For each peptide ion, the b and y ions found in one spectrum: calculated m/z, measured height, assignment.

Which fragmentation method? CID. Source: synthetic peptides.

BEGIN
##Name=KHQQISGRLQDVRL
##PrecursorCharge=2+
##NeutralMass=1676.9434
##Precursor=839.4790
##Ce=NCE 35
#m/z	I(rel)	Annotation
387.27	0.53	y3
706.90	0.02	y12^2
743.44	0.03	y6
773.93	0.16	b13^2
775.43	0.06	y13^2
935.52	0.01	b8
1176.66	0.01	b10
1291.69	1.00	b11
1390.76	0.02	b12
END

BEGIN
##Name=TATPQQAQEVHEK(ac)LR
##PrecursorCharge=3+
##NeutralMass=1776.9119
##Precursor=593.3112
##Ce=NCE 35
#m/z	I(rel)	Annotation
173.09	0.01	b2
274.14	0.05	b3
412.24	0.03	y6^2
540.79	0.01	y8^2
576.31	0.03	y9^2
587.35	0.51	y4
640.34	0.04	y10^2
704.37	0.05	y11^2
724.41	0.01	y5
752.90	1.00	y12^2
803.42	0.46	y13^2
END

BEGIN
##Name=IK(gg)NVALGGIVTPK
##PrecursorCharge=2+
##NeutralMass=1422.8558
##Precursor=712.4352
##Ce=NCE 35
#m/z	I(rel)	Annotation
244.17	0.18	y2
345.21	0.22	y3
356.23	0.20	b2
428.27	0.03	y9^2
444.28	0.07	y4
470.27	0.18	b3
540.33	0.03	b10^2
557.37	0.06	y5
569.34	0.33	b4
590.86	0.05	b11^2
614.39	0.14	y6
639.38	0.09	b12^2
640.38	0.23	b5
655.89	0.57	y12^2
671.41	0.78	y7
753.46	0.35	b6
784.49	0.40	y8
810.48	0.09	b7
855.53	0.90	y9
867.50	0.05	b8
954.60	0.31	y10
980.59	0.11	b9
1068.64	1.00	y11
1079.66	0.27	b10
1180.70	0.39	b11
1277.76	0.02	b12
END

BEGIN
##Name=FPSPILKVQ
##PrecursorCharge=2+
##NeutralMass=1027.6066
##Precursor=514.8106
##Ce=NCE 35
#m/z	I(rel)	Annotation
147.08	0.03	y1
245.13	0.34	b2
246.14	0.11	y2
300.71	0.07	y5^2
332.16	0.52	b3
349.23	0.37	y6^2
374.24	0.18	y3
392.75	0.71	y7^2
429.21	0.03	b4
441.78	0.79	b8^2
487.32	0.47	y4
542.30	0.04	b5
600.41	0.21	y5
655.38	0.10	b6
697.46	1.00	y6
783.48	0.11	b7
784.49	0.79	y7
881.55	0.04	y8
882.54	0.16	b8
END

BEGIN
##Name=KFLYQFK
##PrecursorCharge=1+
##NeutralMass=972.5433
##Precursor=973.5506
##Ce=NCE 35
#m/z	I(rel)	Annotation
294.18	0.02	y2
389.25	0.05	b3
422.24	0.03	y3
552.32	0.15	b4
585.30	0.22	y4
680.38	0.22	b5
698.39	0.16	y5
827.45	0.75	b6
845.46	1.00	y6
END

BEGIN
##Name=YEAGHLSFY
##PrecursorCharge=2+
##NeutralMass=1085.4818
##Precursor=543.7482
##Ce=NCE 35
#m/z	I(rel)	Annotation
182.08	0.33	y1
293.11	0.35	b2
329.15	0.27	y2
333.67	0.02	y5^2
364.15	0.10	b3
379.68	0.03	b7^2
397.70	0.04	y7^2
416.18	0.05	y3
421.17	0.05	b4
453.21	0.17	b8^2
462.22	0.04	y8^2
529.27	0.06	y4
558.23	0.08	b5
666.32	0.05	y5
671.31	0.13	b6
723.35	0.05	y6
758.35	0.52	b7
794.38	1.00	y7
905.42	0.67	b8
END

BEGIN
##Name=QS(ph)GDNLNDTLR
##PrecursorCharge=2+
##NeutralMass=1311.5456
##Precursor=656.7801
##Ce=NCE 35
#m/z	I(rel)	Annotation
288.20	0.16	y2
296.06	0.03	b2
309.66	0.04	y5^2
353.09	0.16	b3
366.21	0.01	y6^2
389.25	0.38	y3
423.23	0.06	y7^2
468.11	0.11	b4
504.28	0.53	y4
509.25	0.07	y9^2
582.16	0.35	b5
592.75	0.10	y10^2
618.32	1.00	y5
695.24	0.04	b6
731.40	0.24	y6
809.28	0.08	b7
845.45	0.21	y7
924.31	0.08	b8
960.47	0.01	y8
1017.50	0.07	y9
1138.44	0.03	b10
1184.49	0.02	y10
END

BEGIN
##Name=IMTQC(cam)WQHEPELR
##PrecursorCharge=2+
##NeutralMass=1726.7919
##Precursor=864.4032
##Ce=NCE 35
#m/z	I(rel)	Annotation
288.20	0.27	y2
346.18	0.02	b3
390.70	0.01	y6^2
417.25	0.02	y3
454.73	0.01	y7^2
474.24	0.02	b4
514.30	1.00	y4
627.79	0.11	y9^2
634.27	0.02	b5
643.34	0.40	y5
691.82	0.05	y10^2
720.81	0.02	b11^2
742.34	0.61	y11^2
777.35	0.02	b12^2
780.40	0.49	y6
807.86	0.13	y12^2
820.35	0.09	b6
908.46	0.19	y7
948.41	0.06	b7
1085.47	0.26	b8
1094.54	0.26	y8
1214.51	0.87	b9
1254.57	0.17	y9
1311.56	0.02	b10
1382.63	0.03	y10
1440.60	0.17	b11
1483.67	0.04	y11
1553.69	0.06	b12
END

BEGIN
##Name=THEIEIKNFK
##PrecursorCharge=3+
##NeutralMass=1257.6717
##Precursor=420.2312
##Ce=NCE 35
#m/z	I(rel)	Annotation
147.11	0.03	y1
239.11	0.18	b2
268.66	0.03	y4^2
294.18	0.02	y2
325.21	1.00	y5^2
362.19	0.02	b6^2
368.16	0.08	b3
389.73	0.03	y6^2
408.22	0.27	y3
446.27	0.11	y7^2
481.24	0.05	b4
483.26	0.02	b8^2
510.79	0.32	y8^2
536.32	0.09	y4
556.79	0.03	b9^2
579.32	0.13	y9^2
610.28	0.34	b5
649.40	0.04	y5
723.37	0.05	b6
778.45	0.02	y6
END

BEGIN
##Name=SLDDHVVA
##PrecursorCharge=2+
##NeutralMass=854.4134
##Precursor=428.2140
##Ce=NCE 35
#m/z	I(rel)	Annotation
189.12	0.07	y2
201.12	0.33	b2
316.15	0.06	b3
334.16	0.04	b6^2
383.69	0.91	b7^2
540.28	0.06	y5
568.24	0.03	b5
655.30	1.00	y6
667.30	0.28	b6
766.37	0.62	b7
768.39	0.01	y7
END

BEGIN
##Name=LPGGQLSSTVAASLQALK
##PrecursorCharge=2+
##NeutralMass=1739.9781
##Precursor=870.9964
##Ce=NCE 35
#m/z	I(rel)	Annotation
260.20	0.02	y2
325.19	0.01	b4
331.23	0.08	y3
453.25	0.18	b5
459.29	0.06	y4
566.33	0.16	b6
572.38	0.08	y5
653.36	0.06	b7
659.41	0.30	y6
730.45	0.30	y7
740.39	0.03	b8
801.48	0.57	y8
814.45	1.00	y17^2
841.44	0.04	b9
900.55	0.25	y9
940.51	0.18	b10
1001.60	0.23	y10
1011.55	0.11	b11
1082.58	0.11	b12
1088.63	0.45	y11
1169.62	0.03	b13
1175.66	0.84	y12
1282.70	0.03	b14
1288.75	0.35	y13
1410.76	0.04	b15
1416.81	0.04	y14
1473.83	0.03	y15
1481.80	0.05	b16
1530.85	0.12	y16
1594.88	0.03	b17
END

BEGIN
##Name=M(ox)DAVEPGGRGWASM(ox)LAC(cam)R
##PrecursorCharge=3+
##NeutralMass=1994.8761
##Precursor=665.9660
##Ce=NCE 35
#m/z	I(rel)	Annotation
263.07	0.09	b2
334.11	0.16	b3
335.15	0.02	y2
406.19	0.01	y3
433.18	0.10	b4
519.27	0.02	y4
534.24	0.01	y9^2
562.22	0.12	b5
586.76	0.02	b11^2
612.29	0.02	y10^2
622.28	0.03	b12^2
640.80	0.02	y11^2
659.27	0.06	b6
717.84	1.00	y13^2
753.34	0.03	y6
773.31	0.07	b8
782.36	0.82	y14^2
795.86	0.02	b15^2
824.38	0.03	y7
831.90	0.65	y15^2
867.41	0.28	y16^2
911.39	0.01	b17^2
924.93	0.03	y17^2
929.41	0.01	b9
END